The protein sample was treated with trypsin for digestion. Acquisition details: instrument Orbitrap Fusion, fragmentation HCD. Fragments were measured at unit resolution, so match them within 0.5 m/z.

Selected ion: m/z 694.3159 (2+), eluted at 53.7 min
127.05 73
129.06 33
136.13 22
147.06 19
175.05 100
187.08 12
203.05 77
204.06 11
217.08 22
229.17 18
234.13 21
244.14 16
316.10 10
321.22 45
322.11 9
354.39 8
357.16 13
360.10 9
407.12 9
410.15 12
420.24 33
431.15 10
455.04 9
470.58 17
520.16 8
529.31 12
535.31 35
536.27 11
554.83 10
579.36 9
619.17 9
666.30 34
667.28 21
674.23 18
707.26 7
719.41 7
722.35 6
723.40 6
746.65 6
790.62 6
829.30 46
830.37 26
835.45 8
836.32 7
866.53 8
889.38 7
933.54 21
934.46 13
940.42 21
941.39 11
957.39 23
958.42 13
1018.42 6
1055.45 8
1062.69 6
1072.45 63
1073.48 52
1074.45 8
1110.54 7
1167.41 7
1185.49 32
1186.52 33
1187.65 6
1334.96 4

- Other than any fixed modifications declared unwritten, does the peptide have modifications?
  None to report.

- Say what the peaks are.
  147.06 y_1 +K; 234.13 y_2 +S; 321.22 y_3 +S; 420.24 y_4 +V; 535.31 y_5 +D; 666.30 y_6 +M; 829.30 y_7 +Y; 957.39 y_8 +Q; 1072.45 y_9 +D; 1185.49 y_10 +L; 203.05 b_2 +AM; 316.10 b_3 +L; 431.15 b_4 +D; 722.35 b_6 +QY; 129.06 y_1-H2O; 217.08 y_2-NH3; 940.42 y_8-NH3; 1055.45 y_9-NH3; 1167.41 y_10-H2O; 835.45 b_7-H2O; 175.05 a_2; 136.13 Y immonium; 536.27 y_5 isotope; 830.37 y_7 isotope; 941.39 y_8-NH3 isotope; 958.42 y_8 isotope; 1073.48 y_9 isotope

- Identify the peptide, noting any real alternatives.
  1. AMLDQYMDVSSK 0.99

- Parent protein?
  LOC495359 protein (sf3a3.S, Q5U561), residues 45 to 56 (shared; other genes: 1).

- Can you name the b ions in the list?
  b2, b3, b4 and b6.

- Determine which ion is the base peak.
  The signal at m/z 175.05 corresponds to a_2, namely the first 2 residues (AM), charge 1+, minus CO.